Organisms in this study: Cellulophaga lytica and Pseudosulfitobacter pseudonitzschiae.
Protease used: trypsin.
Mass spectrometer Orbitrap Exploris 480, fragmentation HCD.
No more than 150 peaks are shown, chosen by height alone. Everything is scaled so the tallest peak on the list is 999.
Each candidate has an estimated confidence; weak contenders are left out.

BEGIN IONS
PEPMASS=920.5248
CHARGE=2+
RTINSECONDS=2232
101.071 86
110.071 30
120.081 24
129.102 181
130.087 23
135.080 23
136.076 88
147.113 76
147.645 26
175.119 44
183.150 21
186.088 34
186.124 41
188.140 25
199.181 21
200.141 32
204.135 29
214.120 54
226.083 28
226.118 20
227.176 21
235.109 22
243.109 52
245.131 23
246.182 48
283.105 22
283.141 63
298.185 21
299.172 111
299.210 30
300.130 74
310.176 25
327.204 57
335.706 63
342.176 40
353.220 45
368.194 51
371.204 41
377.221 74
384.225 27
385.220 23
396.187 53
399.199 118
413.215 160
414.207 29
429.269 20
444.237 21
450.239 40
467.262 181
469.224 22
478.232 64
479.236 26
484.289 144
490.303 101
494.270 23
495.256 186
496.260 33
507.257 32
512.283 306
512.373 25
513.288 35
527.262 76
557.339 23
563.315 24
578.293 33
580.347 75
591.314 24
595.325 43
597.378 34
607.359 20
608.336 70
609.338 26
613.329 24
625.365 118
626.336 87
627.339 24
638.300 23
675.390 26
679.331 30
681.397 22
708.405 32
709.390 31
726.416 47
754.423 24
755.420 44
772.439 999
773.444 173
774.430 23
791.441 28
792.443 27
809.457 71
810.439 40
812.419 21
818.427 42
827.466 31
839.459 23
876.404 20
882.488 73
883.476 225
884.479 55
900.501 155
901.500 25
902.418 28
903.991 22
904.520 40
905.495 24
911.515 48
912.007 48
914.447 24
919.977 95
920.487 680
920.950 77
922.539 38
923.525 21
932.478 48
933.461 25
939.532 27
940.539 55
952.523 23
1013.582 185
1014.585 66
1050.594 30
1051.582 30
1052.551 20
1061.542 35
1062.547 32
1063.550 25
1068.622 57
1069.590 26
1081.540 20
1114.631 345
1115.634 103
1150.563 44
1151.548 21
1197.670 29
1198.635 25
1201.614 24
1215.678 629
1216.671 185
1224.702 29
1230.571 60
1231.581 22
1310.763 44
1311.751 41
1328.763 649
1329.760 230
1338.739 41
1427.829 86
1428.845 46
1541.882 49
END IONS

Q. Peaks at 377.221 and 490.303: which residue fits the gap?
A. They sit 113.082 apart, and that matches leucine or isoleucine (L/I) (residue mass 113.084).

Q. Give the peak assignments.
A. y1 (147.113), y2 (246.182), y3 (377.221), y4 (490.303), y6 (675.390), y7 (772.439), y8 (900.501), y9 (1013.582), y10 (1114.631), y11 (1215.678), y11(2+) (608.336), y12 (1328.763), y13 (1427.829), y14 (1541.882), b3 (299.172), b4 (413.215), b5 (512.283), b6 (625.365), b7 (726.416), b8 (827.466), b9 (940.539), y1-18 (129.102), y1-17 (130.087), y7-17 (755.420), y8-17 (883.476), y11-18 (1197.670), y12-18 (1310.763), b4-17 (396.187), b5-18 (494.270), b5-17 (495.256), b6-18 (607.359), b7-18 (708.405), b7-17 (709.390), b8-18 (809.457), b8-17 (810.439), b9-18 (922.539), b9-17 (923.525), b10-18 (1050.594), b10-17 (1051.582), a4 (385.220), a5 (484.289), parent-18(2+) (911.515), int(GQ) (186.088), int(NV-28) (186.124), int(NV) (214.120), int(QP) (226.118), int(QN) (243.109), int(LM) (245.131), int(QPG) (283.141), int(GQN) (300.130), int(NVL) (327.204), int(QNV) (342.176), int(GQNV) (399.199), int(LTTL) (429.269), int(PGQLM) (527.262), int(PGQLMV) (626.336), imm(Q) (101.071), b5-17 iso1 (496.260), b5 iso1 (513.288), int(PGQLMV) iso1 (627.339), y7 iso1 (773.444), y8-17 iso1 (884.479), y8 iso1 (901.500), y9 iso1 (1014.585), y10 iso1 (1115.634), y11 iso1 (1216.671), y12 iso1 (1329.760), y13 iso1 (1428.845)

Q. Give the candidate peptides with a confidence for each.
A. LGQNVLTTLQPGQLMVK (confidence 99%)

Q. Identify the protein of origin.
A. Signal recognition particle protein (ffh, F0RF31, Cellulophaga lytica), residues 60 to 76.

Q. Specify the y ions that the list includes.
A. y1, y2, y3, y4, y6, y7, y8, y9, y10, y11, y12, y13 and y14.